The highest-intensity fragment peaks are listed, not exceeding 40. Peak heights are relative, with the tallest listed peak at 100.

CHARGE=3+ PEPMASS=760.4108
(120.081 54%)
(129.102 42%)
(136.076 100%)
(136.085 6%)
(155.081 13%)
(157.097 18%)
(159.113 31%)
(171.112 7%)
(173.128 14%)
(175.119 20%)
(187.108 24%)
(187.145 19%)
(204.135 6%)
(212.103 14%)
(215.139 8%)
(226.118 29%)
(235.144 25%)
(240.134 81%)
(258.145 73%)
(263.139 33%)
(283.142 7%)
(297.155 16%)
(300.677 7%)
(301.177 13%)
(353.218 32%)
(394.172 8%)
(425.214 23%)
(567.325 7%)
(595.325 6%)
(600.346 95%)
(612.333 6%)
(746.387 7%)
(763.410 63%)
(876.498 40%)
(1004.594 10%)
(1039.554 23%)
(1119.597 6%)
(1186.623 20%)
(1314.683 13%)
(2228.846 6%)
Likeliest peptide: GVTLPGAAQGIQFYLYPNLTR, probability 60% or GVTLPGAAQGIQFYLYPNITR, probability 30%
Leucine and isoleucine cannot be told apart here.
Precursor neutral mass: 2278.211 Da
Matched peaks for the first candidate: immonium F 120.08 | a2 129.10 | immonium Y 136.08 | int PG 155.08 | b2 157.10 | int GI 171.11 | y1 175.12 | int TL-CO 187.15 | int PN 212.10 | int TL 215.14 | int PGA 226.12 | b3-H2O 240.13 | b3 258.15 | int PGAA 297.16 | y5 2+ 300.68 | b4-H2O 353.22 | int PGAAQ 425.21 | y5 600.35 | y6-NH3 746.39 | y6 763.41 | y7 876.50 | y8 1039.55 | y9 1186.62 | y10 1314.68

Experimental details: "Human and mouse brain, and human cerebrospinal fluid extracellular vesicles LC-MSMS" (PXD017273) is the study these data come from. Organisms in this study: Homo sapiens and Mus musculus. Sample details: material: cerebrospinal fluid extracellular vesicles; extract: phosphatidylserine affinity capture (MagCapture), in-gel digestion. The peptides result from digestion with trypsin. For these measurements the instrument was Q Exactive HF and fragmentation was done by HCD.